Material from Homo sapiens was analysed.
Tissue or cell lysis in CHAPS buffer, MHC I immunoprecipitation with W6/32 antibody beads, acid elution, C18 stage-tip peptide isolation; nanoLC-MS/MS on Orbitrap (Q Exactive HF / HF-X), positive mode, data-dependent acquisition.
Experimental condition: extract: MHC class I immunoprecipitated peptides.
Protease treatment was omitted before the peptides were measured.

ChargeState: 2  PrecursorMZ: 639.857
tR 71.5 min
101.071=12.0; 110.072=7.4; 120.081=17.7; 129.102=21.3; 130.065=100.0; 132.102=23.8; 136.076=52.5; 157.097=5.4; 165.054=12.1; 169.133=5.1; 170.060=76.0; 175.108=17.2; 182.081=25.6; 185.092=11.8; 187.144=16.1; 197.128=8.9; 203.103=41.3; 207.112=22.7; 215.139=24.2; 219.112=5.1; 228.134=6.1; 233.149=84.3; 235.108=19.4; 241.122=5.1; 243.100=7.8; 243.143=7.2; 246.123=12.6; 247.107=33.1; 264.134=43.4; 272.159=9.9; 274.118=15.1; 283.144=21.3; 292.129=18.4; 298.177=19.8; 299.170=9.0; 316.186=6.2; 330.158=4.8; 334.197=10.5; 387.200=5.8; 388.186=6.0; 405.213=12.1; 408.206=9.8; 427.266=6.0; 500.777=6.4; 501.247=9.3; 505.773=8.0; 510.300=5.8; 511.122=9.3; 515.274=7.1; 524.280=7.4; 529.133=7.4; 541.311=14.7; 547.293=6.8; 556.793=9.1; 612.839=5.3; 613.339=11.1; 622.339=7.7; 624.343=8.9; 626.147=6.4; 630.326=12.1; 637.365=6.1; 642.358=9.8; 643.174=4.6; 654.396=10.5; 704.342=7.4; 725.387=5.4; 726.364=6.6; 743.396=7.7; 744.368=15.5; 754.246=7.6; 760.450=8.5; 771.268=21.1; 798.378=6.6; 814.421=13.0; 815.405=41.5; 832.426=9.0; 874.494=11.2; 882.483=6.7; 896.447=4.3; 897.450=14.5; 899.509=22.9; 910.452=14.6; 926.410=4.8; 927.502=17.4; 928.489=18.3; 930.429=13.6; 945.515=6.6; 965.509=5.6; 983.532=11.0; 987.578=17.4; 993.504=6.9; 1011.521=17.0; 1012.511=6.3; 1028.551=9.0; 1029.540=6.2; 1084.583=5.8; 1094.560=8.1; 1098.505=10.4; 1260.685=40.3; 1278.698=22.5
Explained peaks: y1 at 132.102, y2 at 233.149, y3 at 334.197, y7 at 760.450, y8 at 874.494, y9 at 987.578, b2 at 292.129, b3 at 405.213, b7 at 832.426, b8 at 945.515, y2-H2O at 215.139, y3-H2O at 316.186, b2-H2O at 274.118, b3-H2O at 387.200, b3-NH3 at 388.186, b4-H2O at 501.247, b5-NH3 at 630.326, b6-NH3 at 744.368, b7-H2O at 814.421, b7-NH3 at 815.405, b7-NH3²⁺ at 408.206, b8-H2O at 927.502, b8-NH3 at 928.489, b9-H2O at 1028.551, b9-NH3 at 1029.540, b9-NH3²⁺ at 515.274, a1 at 101.071, a2 at 264.134, precursor at 1278.698, int(NAL) at 299.170, int(KNAL) at 427.266, immonium Y at 136.076
Candidate peptides: {"QYLNKNALTTL": "high"}
Modified residues: none
Monoisotopic mass: 1277.6980 Da
Protein match: Negative elongation factor A (NELFA, Q9H3P2)
Position in protein: 142-152
Protein's organism: Homo sapiens
Measured neutral mass: 1277.699 Da